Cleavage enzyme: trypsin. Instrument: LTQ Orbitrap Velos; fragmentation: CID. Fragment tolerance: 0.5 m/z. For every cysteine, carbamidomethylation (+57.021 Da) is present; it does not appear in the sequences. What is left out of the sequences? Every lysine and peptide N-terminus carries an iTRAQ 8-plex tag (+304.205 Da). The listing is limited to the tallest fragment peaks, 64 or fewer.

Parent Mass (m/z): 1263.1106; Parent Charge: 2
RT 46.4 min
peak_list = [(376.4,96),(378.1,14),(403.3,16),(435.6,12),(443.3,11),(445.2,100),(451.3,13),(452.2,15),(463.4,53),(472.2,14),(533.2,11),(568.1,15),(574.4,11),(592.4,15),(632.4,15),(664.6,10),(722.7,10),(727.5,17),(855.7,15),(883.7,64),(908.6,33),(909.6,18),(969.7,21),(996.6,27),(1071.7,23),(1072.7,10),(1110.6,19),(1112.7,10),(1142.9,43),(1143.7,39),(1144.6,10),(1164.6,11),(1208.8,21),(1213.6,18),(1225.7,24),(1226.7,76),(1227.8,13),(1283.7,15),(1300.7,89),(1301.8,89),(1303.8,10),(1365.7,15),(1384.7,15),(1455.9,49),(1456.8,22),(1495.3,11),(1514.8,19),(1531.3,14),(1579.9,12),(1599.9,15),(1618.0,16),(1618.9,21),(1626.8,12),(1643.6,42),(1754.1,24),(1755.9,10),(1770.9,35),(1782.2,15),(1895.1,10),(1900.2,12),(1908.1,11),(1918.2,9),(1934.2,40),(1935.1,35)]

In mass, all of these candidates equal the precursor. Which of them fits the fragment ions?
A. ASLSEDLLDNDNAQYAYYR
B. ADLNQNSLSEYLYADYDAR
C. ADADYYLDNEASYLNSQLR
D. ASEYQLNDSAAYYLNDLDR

D - ASEYQLNDSAAYYLNDLDR. Matching the b and y ions to the spectrum gives 3 for A, 2 for B, 1 for C and 17 for D.

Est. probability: 99%
What each peak is:
376.4	b1
403.3	y3
463.4	b2
574.4	b3-H2O
592.4	b3
632.4	y5
727.5	a4 or y6-H2O
883.7	b5
908.6	y7
909.6	y7 M+1
996.6	b6
1071.7	y8
1072.7	y8 M+1
1110.6	b7
1142.9	y9
1143.7	y9 M+1
1213.6	y10
1225.7	b8
1283.7	y11-NH3
1300.7	y11
1301.8	y11 M+1
1365.7	b10-H2O
1599.9	b12-H2O
1618.0	b12
1770.9	y15
1934.2	y16
1935.1	y16 M+1